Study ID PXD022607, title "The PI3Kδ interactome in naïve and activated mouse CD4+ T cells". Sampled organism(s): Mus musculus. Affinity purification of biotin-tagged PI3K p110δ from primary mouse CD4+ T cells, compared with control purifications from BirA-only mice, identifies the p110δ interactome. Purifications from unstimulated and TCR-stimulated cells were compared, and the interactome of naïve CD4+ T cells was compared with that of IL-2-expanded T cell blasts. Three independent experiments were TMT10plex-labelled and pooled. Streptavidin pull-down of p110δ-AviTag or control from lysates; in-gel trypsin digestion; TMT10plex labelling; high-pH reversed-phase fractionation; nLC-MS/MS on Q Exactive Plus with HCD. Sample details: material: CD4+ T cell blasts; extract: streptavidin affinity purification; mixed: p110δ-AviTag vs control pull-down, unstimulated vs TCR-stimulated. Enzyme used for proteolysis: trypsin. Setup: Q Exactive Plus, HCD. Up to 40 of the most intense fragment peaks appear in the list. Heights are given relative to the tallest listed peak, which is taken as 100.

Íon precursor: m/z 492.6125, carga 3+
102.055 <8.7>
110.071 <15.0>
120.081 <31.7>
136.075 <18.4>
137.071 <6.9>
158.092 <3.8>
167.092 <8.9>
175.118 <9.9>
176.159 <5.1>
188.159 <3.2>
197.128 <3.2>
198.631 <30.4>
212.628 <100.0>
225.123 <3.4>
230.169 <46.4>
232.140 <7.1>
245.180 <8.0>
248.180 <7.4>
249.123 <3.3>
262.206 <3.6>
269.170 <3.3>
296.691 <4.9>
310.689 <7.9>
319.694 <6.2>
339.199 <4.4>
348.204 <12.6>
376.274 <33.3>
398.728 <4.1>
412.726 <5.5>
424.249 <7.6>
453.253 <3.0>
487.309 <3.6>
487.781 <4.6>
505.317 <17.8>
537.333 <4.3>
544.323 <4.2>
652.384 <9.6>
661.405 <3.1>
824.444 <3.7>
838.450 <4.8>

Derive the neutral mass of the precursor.
In daltons, 1474.816, from (m/z − 1.00728) × 3.

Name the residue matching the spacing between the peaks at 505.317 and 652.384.
gap=147.067; residue=phenylalanine (F); residue mass=147.068

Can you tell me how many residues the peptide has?
Number of residues: 8.

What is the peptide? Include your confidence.
[TMT6plex]-H[Carbamidomethyl]LTGEFEK[TMT6plex]
Probability: 0.90

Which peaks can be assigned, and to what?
[(376.274, "y(1)"), (505.317, "y(2)"), (652.384, "y(3)"), (838.450, "y(5)"), (424.249, "b(1)"), (212.628, "b(1)^2"), (537.333, "b(2)"), (269.170, "b(2)^2"), (319.694, "b(3)^2"), (348.204, "b(4)^2"), (824.444, "b(5)"), (412.726, "b(5)^2"), (487.309, "y(2)-H2O"), (310.689, "b(3)-H2O^2"), (339.199, "b(4)-H2O^2"), (102.055, "imm. E"), (110.071, "imm. H"), (120.081, "imm. F"), (230.169, "cleaved tag")]

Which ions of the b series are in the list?
b1, b2, b3, b4 and b5.

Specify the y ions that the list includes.
y1, y2, y3 and y5.

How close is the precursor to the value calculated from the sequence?
theoretical_mz=492.6135; error=-2.0 ppm.